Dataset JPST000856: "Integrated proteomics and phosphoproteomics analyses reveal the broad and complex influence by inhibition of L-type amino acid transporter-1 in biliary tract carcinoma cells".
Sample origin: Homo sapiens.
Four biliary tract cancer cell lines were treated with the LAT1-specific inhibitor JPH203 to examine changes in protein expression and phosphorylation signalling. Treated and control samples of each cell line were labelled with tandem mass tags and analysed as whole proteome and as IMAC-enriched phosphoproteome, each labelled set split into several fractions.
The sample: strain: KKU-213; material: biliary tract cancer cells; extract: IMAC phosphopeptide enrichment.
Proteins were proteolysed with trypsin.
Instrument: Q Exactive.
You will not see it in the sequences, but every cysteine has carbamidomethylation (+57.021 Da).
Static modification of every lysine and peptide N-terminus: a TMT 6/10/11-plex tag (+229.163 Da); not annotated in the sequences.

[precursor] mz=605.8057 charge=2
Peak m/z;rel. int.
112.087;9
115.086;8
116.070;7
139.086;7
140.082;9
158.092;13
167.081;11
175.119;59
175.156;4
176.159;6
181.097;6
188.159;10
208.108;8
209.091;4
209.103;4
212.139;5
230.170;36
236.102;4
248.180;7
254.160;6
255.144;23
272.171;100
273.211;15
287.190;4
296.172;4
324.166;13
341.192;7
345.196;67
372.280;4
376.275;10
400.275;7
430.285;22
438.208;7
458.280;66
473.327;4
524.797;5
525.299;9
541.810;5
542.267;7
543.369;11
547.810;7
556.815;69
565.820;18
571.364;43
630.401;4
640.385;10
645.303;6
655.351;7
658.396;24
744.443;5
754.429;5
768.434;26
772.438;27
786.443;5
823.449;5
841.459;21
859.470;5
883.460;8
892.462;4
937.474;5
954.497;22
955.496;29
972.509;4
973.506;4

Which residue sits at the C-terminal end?
Arginine (R).

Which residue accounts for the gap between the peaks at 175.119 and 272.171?
That is a gap of 97.052, so it matches proline (P) (residue mass 97.053).

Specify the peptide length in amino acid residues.
8 residues.

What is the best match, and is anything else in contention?
* DLISNS(ph)PR (confidence 99%)

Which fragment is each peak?
- 272.171: y2
- 556.815: precursor-H3PO4(2+)
- 345.196: b1
- 458.280: b2
- 175.119: y1
- 571.364: b3
- 230.170: cleaved tag
- 772.438: b5
- 768.434: y7-H3PO4
- 658.396: b4
- 255.144: y2-NH3
- 430.285: a2
- 841.459: b6-H3PO4
- 158.092: y1-NH3
- 543.369: a3
- 640.385: b4-H2O
- 112.087: R-NH3 immonium
- 542.267: y5-H3PO4
- 341.192: y3-H3PO4
- 655.351: y6-H3PO4
- 254.160: y2-H2O
- 744.443: a5
- 754.429: b5-H2O
- 630.401: a4

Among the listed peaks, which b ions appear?
b1, b2, b3, b4 and b5.

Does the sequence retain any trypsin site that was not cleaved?
None.